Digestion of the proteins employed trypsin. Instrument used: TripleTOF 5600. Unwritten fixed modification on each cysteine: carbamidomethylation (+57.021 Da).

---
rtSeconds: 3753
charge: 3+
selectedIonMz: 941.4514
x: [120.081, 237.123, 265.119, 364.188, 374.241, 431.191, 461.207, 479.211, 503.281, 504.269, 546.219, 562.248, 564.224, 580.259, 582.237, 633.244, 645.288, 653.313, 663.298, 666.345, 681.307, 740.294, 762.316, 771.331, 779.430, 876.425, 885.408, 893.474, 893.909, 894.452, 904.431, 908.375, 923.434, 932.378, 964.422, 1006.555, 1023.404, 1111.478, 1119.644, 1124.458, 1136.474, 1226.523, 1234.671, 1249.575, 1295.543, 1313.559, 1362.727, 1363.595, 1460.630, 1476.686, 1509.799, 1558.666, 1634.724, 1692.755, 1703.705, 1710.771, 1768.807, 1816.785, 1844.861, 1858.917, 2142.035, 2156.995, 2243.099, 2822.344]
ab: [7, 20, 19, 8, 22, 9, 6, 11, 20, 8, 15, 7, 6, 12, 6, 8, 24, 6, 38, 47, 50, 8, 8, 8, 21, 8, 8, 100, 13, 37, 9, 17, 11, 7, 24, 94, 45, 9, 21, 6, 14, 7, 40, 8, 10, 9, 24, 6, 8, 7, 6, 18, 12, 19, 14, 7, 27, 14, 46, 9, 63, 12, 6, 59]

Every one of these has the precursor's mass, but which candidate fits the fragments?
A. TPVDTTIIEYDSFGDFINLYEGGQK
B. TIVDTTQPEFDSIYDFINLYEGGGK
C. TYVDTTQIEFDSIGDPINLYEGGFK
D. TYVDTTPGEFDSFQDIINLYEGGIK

Chosen: D (TYVDTTPGEFDSFQDIINLYEGGIK).

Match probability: 0.99
Ions assigned: 893.474 is y8; 1006.555 is y9; 2142.035 is y19; 2822.344 is precursor; 681.307 is b6; 666.345 is y6; 1234.671 is y11; 663.298 is b6-H2O; 964.422 is b9; 1362.727 is y12; 374.241 is y4; 779.430 is y7; 1119.644 is y10; 237.123 is a2; 503.281 is y5; 265.119 is b2; 546.219 is PGEFD internal; 1816.785 is b16; 1703.705 is b15; 580.259 is b5; 2156.995 is b19; 479.211 is b4; 1295.543 is b12-H2O; 1313.559 is b12; 1858.917 is y16; 431.191 is PGEF internal; 1111.478 is b10; 364.188 is b3; 1460.630 is b13; 562.248 is b5-H2O; 1226.523 is b11; 120.081 is immonium F; 1509.799 is y13; 2243.099 is y20; 653.313 is a6; 461.207 is b4-H2O